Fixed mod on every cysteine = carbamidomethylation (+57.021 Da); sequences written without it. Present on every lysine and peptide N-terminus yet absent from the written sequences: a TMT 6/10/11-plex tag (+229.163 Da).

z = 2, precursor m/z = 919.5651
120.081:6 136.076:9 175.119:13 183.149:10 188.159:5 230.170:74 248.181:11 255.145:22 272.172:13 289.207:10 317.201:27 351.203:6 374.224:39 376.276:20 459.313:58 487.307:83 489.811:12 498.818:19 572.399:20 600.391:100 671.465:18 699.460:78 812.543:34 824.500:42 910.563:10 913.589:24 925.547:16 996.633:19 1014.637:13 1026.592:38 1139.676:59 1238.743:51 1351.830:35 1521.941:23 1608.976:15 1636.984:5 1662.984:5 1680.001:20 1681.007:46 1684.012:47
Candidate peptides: {"SGLLVLTTPLASLAPR": "confident"}
Mods: only the fixed ones
Precursor mass error: -4.5 ppm
Share of listed intensity explained: 80%
From protein: Bifunctional coenzyme A synthase (COASY, Q13057)
Protein positions: 6-21
Annotated peaks:
* 600.391 = b4
* 487.307 = b3
* 699.460 = b5
* 230.170 = tag ion
* 1139.676 = y11
* 459.313 = a3
* 1238.743 = y12
* 824.500 = y8
* 374.224 = b2
* 1026.592 = y10
* 1351.830 = y13
* 812.543 = b6
* 317.201 = b1
* 913.589 = b7
* 1521.941 = y15
* 255.145 = y2-NH3
* 572.399 = a4
* 996.633 = b8-H2O
* 671.465 = a5
* 925.547 = y9
* 175.119 = y1
* 272.172 = y2
* 1014.637 = b8
* 910.563 = prec-H2O 2+
* 289.207 = a1

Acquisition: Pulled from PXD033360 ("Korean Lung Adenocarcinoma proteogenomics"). The biological source of the sample is Homo sapiens. Sample conditions: material: lung tissue; clinical group: never-smoker lung adenocarcinoma without EGFR or ALK alteration; extract: tryptic peptides, high-pH reversed-phase fraction, global proteome; fraction: 11. Digestion protease: trypsin. For these measurements the instrument was Q Exactive and fragmentation was done by HCD.